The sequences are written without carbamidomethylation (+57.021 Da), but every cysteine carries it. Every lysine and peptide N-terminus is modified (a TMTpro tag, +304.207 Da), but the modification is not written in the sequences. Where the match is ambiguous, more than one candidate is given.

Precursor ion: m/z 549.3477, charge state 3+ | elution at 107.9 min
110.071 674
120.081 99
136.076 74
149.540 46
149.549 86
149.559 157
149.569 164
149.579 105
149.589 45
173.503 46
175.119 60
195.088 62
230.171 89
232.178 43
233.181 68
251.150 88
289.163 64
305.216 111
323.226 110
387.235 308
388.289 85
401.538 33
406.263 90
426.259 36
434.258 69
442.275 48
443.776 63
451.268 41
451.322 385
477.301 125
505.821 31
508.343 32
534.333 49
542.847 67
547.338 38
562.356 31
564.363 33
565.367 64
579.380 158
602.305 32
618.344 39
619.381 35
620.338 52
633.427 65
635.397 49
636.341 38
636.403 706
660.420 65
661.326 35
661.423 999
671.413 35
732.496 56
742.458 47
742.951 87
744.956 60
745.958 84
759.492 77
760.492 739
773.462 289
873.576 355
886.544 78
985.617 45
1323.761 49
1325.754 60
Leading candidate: TAALVLHGQK
P(correct): 99%
Modified residues: only the fixed ones; Precursor mass error: +2.5 ppm; Share of listed intensity explained: 68%; Bond coverage: 8 of 9; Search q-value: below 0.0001; Source protein: Protein FAM114A2 (Fam114a2, Q8VE88); Residues: 392-401; Species: Mus musculus
Peaks accounted for:
mz,ion
110.071,H immonium
195.088,int(HG)
251.150,int(LH)
305.216,tag ion
387.235,y4 2+
406.263,b1
443.776,y5 2+
451.322,y1
477.301,b2
505.821,b7 2+
534.333,b8 2+
562.356,y2-NH3
579.380,y2
619.381,y3-NH3
633.427,a4
636.403,y3
661.423,b4
732.496,a5
760.492,b5
773.462,y4
873.576,b6
886.544,y5
985.617,y6

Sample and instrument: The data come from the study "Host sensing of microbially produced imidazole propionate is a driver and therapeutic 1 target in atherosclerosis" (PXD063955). In terms of species, the sample is from Mus musculus. Proteins were proteolysed with trypsin. Data were collected with HCD fragmentation on Orbitrap Fusion.